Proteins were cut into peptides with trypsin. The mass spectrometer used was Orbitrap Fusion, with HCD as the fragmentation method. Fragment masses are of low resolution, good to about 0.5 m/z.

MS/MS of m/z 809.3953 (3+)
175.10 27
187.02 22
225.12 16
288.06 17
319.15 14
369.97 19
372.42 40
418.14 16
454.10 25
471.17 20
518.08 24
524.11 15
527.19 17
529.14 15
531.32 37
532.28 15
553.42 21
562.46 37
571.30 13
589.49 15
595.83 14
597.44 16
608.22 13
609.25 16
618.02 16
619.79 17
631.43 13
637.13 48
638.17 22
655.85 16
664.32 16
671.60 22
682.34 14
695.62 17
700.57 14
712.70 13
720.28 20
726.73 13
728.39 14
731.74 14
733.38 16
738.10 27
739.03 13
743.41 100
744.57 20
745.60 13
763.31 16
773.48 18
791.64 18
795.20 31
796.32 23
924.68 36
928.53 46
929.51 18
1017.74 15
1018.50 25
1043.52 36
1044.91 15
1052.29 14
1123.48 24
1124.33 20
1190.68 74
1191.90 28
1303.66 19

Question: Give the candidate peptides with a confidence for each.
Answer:
- HSNANITGEQALFDGQPDLKDR | near certain, 99%

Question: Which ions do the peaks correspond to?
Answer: y6 (743.41); y10 (1190.68); y8 (928.53); y6^2 (372.42); y4 (531.32); b11^2 (562.46); y9 (1043.52); y1 (175.10); b11 (1123.48); b11-18^2 (553.42); b11 isotope (1124.33); b7-18 (720.28); y6 isotope (744.57); y11 (1303.66); b7^2 (369.97); y8 isotope (929.51); b2 (225.12); y3 (418.14); y4 isotope (532.28); b5 (524.11); b6^2 (319.15); y10^2 (595.83)